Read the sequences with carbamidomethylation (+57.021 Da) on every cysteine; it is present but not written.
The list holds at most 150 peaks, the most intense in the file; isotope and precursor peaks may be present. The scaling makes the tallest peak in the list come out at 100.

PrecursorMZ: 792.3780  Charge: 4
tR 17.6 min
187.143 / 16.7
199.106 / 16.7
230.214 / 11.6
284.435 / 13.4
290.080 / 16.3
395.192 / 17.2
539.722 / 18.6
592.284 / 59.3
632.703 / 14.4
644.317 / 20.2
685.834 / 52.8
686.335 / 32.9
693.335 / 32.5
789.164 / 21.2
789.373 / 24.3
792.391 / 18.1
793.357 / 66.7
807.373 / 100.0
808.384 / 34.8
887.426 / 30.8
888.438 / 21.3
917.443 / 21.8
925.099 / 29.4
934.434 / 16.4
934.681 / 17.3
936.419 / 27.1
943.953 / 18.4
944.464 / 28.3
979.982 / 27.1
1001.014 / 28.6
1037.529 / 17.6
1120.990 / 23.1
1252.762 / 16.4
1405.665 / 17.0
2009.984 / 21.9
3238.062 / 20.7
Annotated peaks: y5 592.284 | y6 693.335 | y8 807.373 | y9 936.419 | b2 290.080 | b15++ 887.426 | y8-H2O 789.373 | y8-H2O++ 395.192 | y10-H2O++ 539.722
Peptide candidates:
1. CEYSAHKEGVLKEEILLACEGGTGTCVR: 90%
Chemical formula: C132H216N38O46S3 | Calculated mass: 3165.4893 Da | Matched intensity: 34% | Cleavages seen: 6 of 27 | Neutral mass: 3165.483 Da

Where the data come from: The protein sample was treated with trypsin for digestion. Instrument: Q Exactive; fragmentation: HCD.